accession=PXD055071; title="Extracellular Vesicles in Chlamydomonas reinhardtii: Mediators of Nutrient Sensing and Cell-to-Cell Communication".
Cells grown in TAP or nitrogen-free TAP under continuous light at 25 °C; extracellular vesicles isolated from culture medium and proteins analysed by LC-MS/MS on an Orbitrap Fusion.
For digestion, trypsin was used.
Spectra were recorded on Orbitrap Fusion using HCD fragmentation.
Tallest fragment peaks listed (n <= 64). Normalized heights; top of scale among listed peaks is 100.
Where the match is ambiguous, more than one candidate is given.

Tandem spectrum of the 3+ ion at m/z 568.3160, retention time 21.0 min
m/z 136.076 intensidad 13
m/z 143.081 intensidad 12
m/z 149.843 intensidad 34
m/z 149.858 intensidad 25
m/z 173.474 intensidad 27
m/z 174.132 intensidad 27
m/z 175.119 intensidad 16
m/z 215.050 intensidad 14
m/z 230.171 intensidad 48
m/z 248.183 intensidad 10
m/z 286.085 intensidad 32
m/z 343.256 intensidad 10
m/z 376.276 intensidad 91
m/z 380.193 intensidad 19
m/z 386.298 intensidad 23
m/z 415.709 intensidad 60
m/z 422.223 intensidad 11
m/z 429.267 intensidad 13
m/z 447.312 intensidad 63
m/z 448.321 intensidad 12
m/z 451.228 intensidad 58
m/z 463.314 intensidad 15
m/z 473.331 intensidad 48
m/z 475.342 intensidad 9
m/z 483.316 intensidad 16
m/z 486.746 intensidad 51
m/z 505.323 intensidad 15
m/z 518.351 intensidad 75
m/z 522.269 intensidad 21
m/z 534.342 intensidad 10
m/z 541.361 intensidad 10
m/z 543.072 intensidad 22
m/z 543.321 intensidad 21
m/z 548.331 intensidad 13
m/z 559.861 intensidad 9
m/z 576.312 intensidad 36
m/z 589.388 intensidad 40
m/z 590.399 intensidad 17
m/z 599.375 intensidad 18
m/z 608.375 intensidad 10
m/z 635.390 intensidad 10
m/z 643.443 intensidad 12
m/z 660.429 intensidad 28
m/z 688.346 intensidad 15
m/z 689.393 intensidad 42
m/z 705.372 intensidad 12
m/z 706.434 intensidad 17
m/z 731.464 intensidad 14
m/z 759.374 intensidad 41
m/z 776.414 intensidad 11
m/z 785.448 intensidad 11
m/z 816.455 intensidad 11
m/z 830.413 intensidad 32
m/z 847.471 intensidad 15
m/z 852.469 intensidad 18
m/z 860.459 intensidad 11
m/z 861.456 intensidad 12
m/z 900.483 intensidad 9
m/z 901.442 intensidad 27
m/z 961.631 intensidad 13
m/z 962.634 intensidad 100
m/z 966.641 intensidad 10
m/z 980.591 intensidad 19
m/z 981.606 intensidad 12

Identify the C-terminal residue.
It is lysine (K).

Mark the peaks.
230.171 -> intact tag | 376.276 -> y1+ | 447.312 -> y2+ | 518.351 -> y3+ | 589.388 -> y4+ | 660.429 -> y5+ | 731.464 -> y6+ | 759.374 -> b5+ | 830.413 -> b6+ | 901.442 -> b7+

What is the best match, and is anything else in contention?
(+229.16)-AEEEAAAAAAAAAK(+229.16)
Confidence: 99%

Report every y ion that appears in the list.
y1, y2, y3, y4, y5 and y6.

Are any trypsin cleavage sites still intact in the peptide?
No.

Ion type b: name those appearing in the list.
b5, b6 and b7.